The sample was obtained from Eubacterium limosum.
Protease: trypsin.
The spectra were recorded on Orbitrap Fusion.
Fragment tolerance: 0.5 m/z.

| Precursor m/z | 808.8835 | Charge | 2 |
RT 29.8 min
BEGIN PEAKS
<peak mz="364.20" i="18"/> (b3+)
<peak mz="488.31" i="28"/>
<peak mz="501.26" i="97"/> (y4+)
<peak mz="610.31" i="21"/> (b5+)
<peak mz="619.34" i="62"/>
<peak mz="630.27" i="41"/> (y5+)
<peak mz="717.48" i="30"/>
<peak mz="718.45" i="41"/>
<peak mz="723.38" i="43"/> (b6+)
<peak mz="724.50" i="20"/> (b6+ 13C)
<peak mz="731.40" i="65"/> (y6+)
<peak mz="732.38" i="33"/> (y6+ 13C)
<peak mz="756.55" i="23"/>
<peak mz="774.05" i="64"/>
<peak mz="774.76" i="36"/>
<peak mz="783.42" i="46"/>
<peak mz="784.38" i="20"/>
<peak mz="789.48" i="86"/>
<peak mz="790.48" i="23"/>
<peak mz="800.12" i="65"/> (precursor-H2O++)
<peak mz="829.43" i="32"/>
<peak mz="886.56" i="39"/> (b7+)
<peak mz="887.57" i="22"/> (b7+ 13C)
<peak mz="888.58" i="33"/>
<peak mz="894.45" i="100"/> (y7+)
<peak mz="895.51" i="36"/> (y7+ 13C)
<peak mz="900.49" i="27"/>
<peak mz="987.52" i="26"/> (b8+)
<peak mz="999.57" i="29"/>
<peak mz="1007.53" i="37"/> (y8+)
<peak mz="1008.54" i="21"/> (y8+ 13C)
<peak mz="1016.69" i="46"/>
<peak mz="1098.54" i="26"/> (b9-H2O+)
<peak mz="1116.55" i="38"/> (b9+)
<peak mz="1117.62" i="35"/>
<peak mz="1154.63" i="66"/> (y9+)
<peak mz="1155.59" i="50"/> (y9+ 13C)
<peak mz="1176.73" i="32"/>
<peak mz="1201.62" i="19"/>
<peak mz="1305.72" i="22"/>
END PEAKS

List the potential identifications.
YEAVFLYTEPNDR
Confidence: high

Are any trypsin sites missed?
None.

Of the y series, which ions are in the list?
y4, y5, y6, y7, y8 and y9.

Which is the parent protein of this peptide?
DUF3037 family protein (B2M23_20735, A0AAC9W585), residues 207 to 219.

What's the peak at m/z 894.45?
Identity of m/z 894.45: y7+ - the last 7 residues (YTEPNDR), charge 1+.